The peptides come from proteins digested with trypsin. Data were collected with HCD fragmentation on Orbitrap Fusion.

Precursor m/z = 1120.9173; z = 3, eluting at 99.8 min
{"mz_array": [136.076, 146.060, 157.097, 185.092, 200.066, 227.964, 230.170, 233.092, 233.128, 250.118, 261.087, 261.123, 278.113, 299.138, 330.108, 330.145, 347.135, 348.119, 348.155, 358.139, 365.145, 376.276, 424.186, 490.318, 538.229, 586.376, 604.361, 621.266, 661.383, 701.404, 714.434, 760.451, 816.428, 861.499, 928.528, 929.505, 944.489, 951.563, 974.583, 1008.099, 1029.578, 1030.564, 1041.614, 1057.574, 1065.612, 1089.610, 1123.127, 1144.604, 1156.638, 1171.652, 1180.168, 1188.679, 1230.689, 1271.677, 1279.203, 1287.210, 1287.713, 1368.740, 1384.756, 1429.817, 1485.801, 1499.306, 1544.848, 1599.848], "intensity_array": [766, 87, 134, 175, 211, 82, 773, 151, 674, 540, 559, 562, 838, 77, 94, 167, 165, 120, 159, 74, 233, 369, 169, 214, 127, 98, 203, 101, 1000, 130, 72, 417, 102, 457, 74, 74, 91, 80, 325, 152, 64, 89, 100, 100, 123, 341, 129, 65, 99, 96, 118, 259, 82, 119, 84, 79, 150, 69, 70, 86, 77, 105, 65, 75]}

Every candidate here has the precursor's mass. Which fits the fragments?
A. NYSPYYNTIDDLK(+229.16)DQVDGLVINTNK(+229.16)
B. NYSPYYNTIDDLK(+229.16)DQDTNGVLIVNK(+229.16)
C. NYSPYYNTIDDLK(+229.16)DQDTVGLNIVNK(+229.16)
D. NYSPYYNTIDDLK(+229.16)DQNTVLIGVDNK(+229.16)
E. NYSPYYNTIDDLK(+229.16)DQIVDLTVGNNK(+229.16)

Answer: E
b and y ions matched in the spectrum: 12 for A, 12 for B, 12 for C, 12 for D and 19 for E.

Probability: 99%
Peaks accounted for:
136.08	imm Y
157.10	VG internal
185.09	SP internal
230.17	intact tag
233.13	PY-CO internal
250.12	a2+
261.09	b2-NH3+
261.12	PY internal
278.11	b2+
330.15	YSP-H2O internal
347.14	b3-H2O+
348.12	b3-NH3+
348.16	YSP internal
365.15	b3+
376.28	y1+
424.19	PYY internal
490.32	y2+
538.23	PYYN internal
586.38	DLK(+229.16) internal
604.36	y3+
661.38	y4+
701.40	DDLK(+229.16) internal
714.43	LK(+229.16)DQ internal
760.45	y5+
861.50	y6+
951.56	y13++
974.58	y7+
1008.10	y14++
1065.61	y15++
1089.61	y8+
1123.13	y16++
1171.65	y9-NH3+
1188.68	y9+
1287.21	y19++
1287.71	y19++ M+1
1368.74	y20++
1429.82	y11+
1544.85	y12+